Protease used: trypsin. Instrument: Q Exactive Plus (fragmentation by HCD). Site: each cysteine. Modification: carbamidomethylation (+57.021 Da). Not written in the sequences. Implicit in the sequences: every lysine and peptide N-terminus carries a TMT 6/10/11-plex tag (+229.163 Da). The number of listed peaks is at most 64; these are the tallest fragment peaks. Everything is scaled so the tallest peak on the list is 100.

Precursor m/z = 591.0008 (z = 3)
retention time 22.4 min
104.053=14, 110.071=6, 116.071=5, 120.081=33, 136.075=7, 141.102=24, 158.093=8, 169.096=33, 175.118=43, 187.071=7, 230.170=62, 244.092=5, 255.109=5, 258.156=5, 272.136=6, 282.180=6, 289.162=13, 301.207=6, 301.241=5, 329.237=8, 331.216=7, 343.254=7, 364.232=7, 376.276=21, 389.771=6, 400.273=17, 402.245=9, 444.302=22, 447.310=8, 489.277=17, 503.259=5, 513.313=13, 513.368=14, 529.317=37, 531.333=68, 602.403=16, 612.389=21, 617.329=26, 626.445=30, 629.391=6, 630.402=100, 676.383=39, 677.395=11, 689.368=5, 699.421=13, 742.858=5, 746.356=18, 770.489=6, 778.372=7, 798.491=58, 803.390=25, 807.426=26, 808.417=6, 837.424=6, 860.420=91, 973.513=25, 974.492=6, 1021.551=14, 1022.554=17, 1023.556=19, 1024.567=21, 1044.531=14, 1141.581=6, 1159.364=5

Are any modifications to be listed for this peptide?
No modifications to list.

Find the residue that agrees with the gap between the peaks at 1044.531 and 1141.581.
A residue mass of 97.053, that of proline (P), matches the observed gap of 97.050.

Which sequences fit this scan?
TLSVPALGGEQSLNR
Estimated confidence: very strong
Next best: none in contention

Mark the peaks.
int PA-CO 141.102, y1-NH3 158.093, int PA 169.096, y1 175.118, int GE 187.071, intact tag 230.170, int GGE 244.092, y2-NH3 272.136, int PAL 282.180, y2 289.162, b1 331.216, y3 402.245, b2 444.302, y4 489.277, b3-H2O 513.313, b3 531.333, a4 602.403, b4-H2O 612.389, y5 617.329, b4 630.402, b6 798.491, y7 803.390, y8 860.420, y9 973.513, y10 1044.531, y11 1141.581

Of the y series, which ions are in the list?
y1, y2, y3, y4, y5, y7, y8, y9, y10 and y11.

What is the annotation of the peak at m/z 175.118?
You are looking at y1 at m/z 175.118, which corresponds to the last residue (R), charge 1+.